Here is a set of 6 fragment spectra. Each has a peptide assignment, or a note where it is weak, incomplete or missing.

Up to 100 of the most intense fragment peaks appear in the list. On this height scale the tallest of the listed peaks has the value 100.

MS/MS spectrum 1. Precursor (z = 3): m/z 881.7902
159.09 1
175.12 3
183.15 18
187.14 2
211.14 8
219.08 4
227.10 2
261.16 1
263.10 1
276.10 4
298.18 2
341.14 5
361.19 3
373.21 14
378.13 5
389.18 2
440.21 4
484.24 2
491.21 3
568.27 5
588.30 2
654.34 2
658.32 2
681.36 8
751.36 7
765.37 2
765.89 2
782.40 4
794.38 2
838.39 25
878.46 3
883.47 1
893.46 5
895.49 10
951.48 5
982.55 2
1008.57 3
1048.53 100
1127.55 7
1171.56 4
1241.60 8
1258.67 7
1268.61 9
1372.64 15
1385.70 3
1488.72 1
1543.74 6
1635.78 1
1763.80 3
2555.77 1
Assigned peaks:
int(PL-CO) 183.15
a2 187.14
int(PL) 211.14
int(PE) 227.10
int(IF) 261.16
int(FD) 263.10
int(PIS) 298.18
int(PEN) 341.14
y3 373.21
int(FDD) 378.13
int(PENV) 440.21
y4-NH3 484.24
int(IFDD) 491.21
int(PENVQ) 568.27
y5 588.30
b6 654.34
int(PENVQI) 681.36
y6 751.36
b7-NH3 765.37
b7 782.40
y7 838.39
b8-NH3 878.46
b8 895.49
y8 951.48
b9 1008.57
y9 1048.53
y11 1258.67
b12 1385.70
y13 1488.72
y14 1635.78
Candidate peptides: {"ITPENVQIIFDDPLPISYSQPEK": "very high, 98%"}
Formula: C121H187N27O39
Theoretical neutral mass: 2642.3479 Da
Share of listed intensity explained: 75%
Cleavages seen: 12 of 22
Measured neutral mass: 2642.349 Da

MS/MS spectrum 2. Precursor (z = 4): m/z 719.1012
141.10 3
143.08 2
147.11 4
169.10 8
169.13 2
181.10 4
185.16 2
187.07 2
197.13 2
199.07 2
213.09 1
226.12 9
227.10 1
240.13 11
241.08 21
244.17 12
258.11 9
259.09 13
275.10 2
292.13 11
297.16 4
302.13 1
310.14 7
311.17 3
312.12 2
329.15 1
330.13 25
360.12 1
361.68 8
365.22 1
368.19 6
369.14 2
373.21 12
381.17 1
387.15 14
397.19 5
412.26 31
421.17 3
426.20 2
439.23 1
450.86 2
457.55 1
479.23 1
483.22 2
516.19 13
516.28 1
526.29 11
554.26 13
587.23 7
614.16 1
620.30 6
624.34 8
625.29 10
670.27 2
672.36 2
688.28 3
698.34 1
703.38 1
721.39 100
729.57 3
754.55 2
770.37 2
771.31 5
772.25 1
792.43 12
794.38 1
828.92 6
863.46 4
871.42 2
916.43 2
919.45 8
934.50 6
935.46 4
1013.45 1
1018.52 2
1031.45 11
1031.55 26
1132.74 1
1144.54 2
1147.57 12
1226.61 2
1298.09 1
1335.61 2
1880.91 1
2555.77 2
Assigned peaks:
int(AP-CO) 141.10
int(AA) 143.08
y1 147.11
int(AP) 169.10
int(GE) 187.07
int(PD) 213.09
int(PQ) 226.12
int(APA) 240.13
b2-H2O 241.08
y2 244.17
int(EAG) 258.11
b2 259.09
int(PQA) 297.16
a3 302.13
int(PPD) 310.14
int(APAA) 311.17
b3-H2O 312.12
int(AGEA) 329.15
b3 330.13
int(PQAA) 368.19
b4-H2O 369.14
int(GTTL) 373.21
int(APPD) 381.17
b4 387.15
y4 412.26
int(PQAAA) 439.23
b5 516.19
y11++ 516.28
int(PQAAAD) 554.26
b6 587.23
y6 624.34
b7-H2O 670.27
b7 688.28
y7-H2O 703.38
y7 721.39
b8-H2O 771.31
y8 792.43
y9 863.46
y10 934.50
y11 1031.55
Candidate peptides: {"[Acetyl]-SEAGEATTGGTTLPQAAADAPAAAPPDPAPK": "very high, 99%"}
Formula: C122H193N33O47
Theoretical neutral mass: 2872.3727 Da
Share of listed intensity explained: 73%
Cleavages seen: 15 of 30
Measured neutral mass: 2872.376 Da

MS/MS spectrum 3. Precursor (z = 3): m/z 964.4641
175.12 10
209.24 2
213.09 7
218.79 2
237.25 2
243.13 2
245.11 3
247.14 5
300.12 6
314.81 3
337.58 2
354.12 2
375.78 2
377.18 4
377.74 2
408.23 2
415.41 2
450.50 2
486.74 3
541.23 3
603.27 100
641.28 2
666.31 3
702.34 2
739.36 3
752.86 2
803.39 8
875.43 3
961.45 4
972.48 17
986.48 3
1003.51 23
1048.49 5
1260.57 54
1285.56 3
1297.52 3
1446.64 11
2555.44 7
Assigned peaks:
y1 175.12
int(PD) 213.09
int(IE) 243.13
b2 247.14
int(PDS) 300.12
y3 377.18
y5 603.27
y13++ 666.31
y6 702.34
y7 803.39
b9-NH3 986.48
b9 1003.51
y10 1048.49
y12 1260.57
y14 1446.64
Candidate peptides: {"VFIEETGNLIETVDAPDSSATVPESDR": "high, 90%"}
Formula: C123H195N31O49
Theoretical neutral mass: 2890.3720 Da
Share of listed intensity explained: 77%
Cleavages seen: 11 of 26
Measured neutral mass: 2890.370 Da

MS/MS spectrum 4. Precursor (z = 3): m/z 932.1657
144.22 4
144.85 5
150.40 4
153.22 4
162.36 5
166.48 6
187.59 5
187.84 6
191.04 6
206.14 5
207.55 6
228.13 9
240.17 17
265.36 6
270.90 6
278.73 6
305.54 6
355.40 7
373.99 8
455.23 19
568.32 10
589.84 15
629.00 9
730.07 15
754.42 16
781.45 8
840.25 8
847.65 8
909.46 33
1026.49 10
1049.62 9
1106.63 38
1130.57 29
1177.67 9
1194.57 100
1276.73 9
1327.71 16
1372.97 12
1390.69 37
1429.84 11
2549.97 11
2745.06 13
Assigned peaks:
int(VQ) 228.13
y8++ 455.23
y5 568.32
b9 754.42
y8 909.46
b12 1049.62
b13 1106.63
y11-CH4SO 1130.57
b14 1177.67
y11 1194.57
b15 1276.73
y13 1390.69
Candidate peptides: {"KAVQGGAAAPVVGAVQPVPGMPPM[Oxidation]PQAPR": "high, 90%"}
Formula: C123H204N36O34S2
Theoretical neutral mass: 2793.4782 Da
Share of listed intensity explained: 56%
Cleavages seen: 9 of 28
Measured neutral mass: 2793.475 Da

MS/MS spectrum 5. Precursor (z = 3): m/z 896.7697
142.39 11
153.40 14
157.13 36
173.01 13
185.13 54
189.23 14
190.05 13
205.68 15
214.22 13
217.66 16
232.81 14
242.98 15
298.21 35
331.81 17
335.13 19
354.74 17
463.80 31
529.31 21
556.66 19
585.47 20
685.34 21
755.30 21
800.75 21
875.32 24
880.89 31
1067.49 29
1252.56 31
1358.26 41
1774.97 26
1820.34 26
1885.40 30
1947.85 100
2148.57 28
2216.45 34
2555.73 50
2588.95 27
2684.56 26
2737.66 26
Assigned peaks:
a2 157.13
b2 185.13
b3 298.21
y20 1947.85
Candidate peptides: {"ALLASTAISTAVDNSGSGDKPSSVSHSE": "low, 60%"}
Measured neutral mass: 2687.287 Da

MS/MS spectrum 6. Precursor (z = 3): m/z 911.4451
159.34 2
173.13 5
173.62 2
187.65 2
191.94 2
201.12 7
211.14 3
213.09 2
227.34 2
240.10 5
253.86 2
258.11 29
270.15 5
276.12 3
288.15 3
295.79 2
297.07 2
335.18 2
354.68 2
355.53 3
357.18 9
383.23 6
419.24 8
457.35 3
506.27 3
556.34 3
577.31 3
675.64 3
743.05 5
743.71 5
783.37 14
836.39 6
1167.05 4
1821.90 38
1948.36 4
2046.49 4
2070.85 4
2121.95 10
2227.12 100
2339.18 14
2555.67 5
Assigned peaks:
a2 173.13
b2 201.12
b3-H2O 270.15
b3 288.15
b4-H2O 383.23
y3 419.24
y4 506.27
y5 577.31
y8 836.39
y20 2121.95
Candidate peptides: {"TVSLPLPDLGANNLETNM[Oxidation]GSDASPFR": "high, 90%"}
Formula: C116H186N32O42S
Theoretical neutral mass: 2731.3123 Da
Share of listed intensity explained: 17%
Cleavages seen: 7 of 25
Measured neutral mass: 2731.313 Da

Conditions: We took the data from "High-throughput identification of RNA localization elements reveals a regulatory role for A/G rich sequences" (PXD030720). Sample organism: Mus musculus. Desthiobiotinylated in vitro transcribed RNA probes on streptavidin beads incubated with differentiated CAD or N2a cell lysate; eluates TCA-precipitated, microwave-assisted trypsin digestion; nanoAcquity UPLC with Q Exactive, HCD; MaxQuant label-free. The proteins were cleaved with trypsin. For these measurements the instrument was Q Exactive HF. Where isotope peaks gave a fragment's charge, it was converted to its singly charged m/z.